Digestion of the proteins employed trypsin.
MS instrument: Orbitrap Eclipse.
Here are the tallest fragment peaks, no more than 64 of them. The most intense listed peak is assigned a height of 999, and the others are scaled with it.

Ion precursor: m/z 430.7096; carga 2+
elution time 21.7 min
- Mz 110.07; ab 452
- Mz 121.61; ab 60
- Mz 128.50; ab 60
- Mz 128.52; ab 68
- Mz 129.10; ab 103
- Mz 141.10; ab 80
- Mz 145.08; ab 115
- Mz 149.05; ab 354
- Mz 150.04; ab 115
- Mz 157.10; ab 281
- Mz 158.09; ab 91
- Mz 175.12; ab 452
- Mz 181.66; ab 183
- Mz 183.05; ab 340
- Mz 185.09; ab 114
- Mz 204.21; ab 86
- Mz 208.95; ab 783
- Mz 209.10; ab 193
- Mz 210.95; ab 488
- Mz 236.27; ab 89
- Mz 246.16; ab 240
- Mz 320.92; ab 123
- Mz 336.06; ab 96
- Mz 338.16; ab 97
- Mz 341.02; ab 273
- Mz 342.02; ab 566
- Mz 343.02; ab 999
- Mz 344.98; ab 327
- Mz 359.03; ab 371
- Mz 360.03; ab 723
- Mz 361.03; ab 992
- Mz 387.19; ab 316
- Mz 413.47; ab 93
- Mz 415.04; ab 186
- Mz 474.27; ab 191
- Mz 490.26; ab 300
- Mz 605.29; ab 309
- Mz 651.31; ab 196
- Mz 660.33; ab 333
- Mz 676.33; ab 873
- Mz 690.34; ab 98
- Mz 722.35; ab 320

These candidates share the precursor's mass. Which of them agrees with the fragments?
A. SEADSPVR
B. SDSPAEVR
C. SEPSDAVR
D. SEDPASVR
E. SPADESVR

E. Matching the b and y ions to the spectrum gives 2 for A, 3 for B, 2 for C, 2 for D and 6 for E.

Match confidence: 99%
Identified fragments:
* 157.10 = a2+
* 158.09 = y1-NH3+
* 175.12 = y1+
* 185.09 = b2+
* 387.19 = y7++
* 490.26 = y4+
* 605.29 = y5+
* 676.33 = y6+